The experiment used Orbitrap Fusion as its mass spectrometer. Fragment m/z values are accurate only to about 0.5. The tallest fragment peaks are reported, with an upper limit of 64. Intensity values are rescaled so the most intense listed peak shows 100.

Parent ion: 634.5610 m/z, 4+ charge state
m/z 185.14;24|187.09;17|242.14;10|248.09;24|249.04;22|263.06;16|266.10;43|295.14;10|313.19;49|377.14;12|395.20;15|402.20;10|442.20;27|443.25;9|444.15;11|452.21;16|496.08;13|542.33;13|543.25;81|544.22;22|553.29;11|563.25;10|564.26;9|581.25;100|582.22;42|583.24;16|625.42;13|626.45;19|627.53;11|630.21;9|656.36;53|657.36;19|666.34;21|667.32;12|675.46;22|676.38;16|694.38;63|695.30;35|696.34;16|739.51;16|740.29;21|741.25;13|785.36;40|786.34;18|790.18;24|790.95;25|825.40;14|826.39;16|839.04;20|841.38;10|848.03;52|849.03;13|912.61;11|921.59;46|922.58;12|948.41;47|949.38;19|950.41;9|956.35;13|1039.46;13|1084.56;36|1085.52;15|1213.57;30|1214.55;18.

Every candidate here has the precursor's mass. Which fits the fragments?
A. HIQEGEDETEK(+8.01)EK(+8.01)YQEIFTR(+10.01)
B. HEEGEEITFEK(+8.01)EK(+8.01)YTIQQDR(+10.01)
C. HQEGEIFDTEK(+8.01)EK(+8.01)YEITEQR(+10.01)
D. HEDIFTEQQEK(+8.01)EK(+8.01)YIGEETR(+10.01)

C, peptide HQEGEIFDTEK(+8.01)EK(+8.01)YEITEQR(+10.01). b and y ions that find a matching peak: 9 for A, 4 for B, 23 for C and 5 for D.

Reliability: high
Annotated peaks:
ion	m/z
y1	185.14
y2	313.19
y3	442.20
y4	543.25
y5	656.36
y6	785.36
y7	948.41
y8	1084.56
y9	1213.57
y10^2+	675.46
y13^2+	848.03
y14^2+	921.59
b2	266.10
b3	395.20
b4	452.21
b5	581.25
b6	694.38
b7	841.38
b8	956.35
y2-H2O	295.14
y13-H2O^2+	839.04
y14-H2O^2+	912.61
b2-H2O	248.09
b3-H2O	377.14
b5-H2O	563.25
b9-H2O	1039.46
a6 or y10-H2O^2+	666.34
parent-H2O^4+	630.21
y3 isotope	443.25
y4 isotope	544.22
b5 isotope	582.22
y5 isotope	657.36
b6 isotope	695.30
y6 isotope	786.34
y7 isotope	949.38
y8 isotope	1085.52
y9 isotope	1214.55